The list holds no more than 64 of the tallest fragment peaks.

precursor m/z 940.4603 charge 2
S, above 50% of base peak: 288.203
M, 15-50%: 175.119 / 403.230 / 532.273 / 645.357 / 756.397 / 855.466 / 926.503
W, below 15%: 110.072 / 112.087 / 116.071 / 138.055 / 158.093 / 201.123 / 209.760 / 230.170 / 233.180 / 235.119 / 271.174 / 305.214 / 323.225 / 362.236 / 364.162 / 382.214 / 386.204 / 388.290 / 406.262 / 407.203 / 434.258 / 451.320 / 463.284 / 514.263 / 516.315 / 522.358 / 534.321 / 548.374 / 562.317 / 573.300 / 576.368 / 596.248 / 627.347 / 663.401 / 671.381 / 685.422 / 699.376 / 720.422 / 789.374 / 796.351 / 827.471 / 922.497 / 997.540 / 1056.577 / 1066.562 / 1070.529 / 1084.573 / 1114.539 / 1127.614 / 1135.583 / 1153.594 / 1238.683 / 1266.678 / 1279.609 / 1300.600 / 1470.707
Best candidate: (tmtpro)-EQHGVAASC(triox)LEDLR
Estimated probability: 90%
PTMs: a TMTpro tag on the N-terminus and trioxidation on C9
Theoretical neutral mass: 1878.9066 Da
Error: -0.3 ppm
Matched intensity: 77%
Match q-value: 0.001
Protein: DNA fragmentation factor subunit alpha (DFFA, O00273)
Organism: Homo sapiens
Precursor neutral mass: 1878.906 Da
Stretches of unproven order: none
Peak assignments: 110.072: immonium H, 112.087: immonium R-NH3, 158.093: y1-NH3, 175.119: y1, 271.174: y2-NH3, 288.203: y2, 305.214: intact tag, 386.204: y3-NH3, 403.230: y3, 406.262: a1, 434.258: b1, 514.263: y4-H2O, 532.273: y4, 534.321: a2, 562.317: b2, 627.347: y5-H2O, 645.357: y5, 671.381: a3, 699.376: b3, 756.397: b4, 796.351: y6, 827.471: a5, 855.466: b5, 926.503: b6, 997.540: b7, 1056.577: a8, 1066.562: b8-H2O, 1084.573: b8, 1300.600: y12-H2O

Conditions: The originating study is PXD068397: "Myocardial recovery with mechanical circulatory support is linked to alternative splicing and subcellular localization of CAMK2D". Sample species: Homo sapiens. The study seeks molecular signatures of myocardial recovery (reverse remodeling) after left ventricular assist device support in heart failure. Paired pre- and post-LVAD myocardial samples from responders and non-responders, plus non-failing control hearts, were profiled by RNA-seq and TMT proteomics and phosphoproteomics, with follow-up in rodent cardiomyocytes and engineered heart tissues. The digest was prepared with trypsin. Data were collected on Q Exactive HF-X. Peaks come from MaxQuant's processed lists, in which most multiply charged fragments are given as 1+.